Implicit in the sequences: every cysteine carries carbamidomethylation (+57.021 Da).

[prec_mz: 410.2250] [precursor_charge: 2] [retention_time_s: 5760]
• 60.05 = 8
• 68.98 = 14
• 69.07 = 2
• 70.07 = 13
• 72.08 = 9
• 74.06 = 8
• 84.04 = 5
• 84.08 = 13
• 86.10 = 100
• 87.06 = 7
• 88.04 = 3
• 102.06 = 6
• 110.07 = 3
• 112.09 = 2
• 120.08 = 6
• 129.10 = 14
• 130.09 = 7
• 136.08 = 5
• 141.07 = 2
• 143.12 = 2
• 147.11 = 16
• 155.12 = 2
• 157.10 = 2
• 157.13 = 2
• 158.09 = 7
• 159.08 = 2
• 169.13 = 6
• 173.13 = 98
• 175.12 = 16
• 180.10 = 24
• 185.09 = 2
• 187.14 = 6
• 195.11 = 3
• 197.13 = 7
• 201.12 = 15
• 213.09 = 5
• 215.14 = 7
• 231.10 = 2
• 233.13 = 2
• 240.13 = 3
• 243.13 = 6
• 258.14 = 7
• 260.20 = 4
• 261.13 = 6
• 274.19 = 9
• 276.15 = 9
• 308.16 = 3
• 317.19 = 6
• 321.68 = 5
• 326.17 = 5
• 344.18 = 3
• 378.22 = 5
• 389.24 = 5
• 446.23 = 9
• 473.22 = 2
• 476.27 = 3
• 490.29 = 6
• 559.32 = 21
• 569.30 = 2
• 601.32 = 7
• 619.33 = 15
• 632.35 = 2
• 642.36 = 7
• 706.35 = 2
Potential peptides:
1) IM(ox)LEAAR (fairly confident)
2) SLETLEK (doubtful)
Another sequence also explains some of the peaks.
PTMs: oxidation on M2 | Elemental formula: C34H62N10O11S | Precursor error: +4.2 ppm | Share of listed intensity explained: 33% | Bond coverage: 5 of 6 | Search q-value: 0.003 | Measured neutral mass: 818.435 Da
Fragment annotation (first sequence):
y1: 175.12
y3: 317.19
y4: 446.23
y5: 559.32
y6: 706.35
b2: 261.13
y1-NH3: 158.09
y6-CH4SO: 642.36
b2-CH4SO: 197.13
a2: 233.13
precursor-CH4SO++: 378.22
imm. E-H2O: 84.04
imm. L/I: 86.10
imm. E: 102.06
imm. R-NH3: 112.09

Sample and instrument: Sample origin: Danio rerio. Conditions of this sample: material: whole brain homogenate. Digestion: trypsin. Instrument of acquisition: Q Exactive.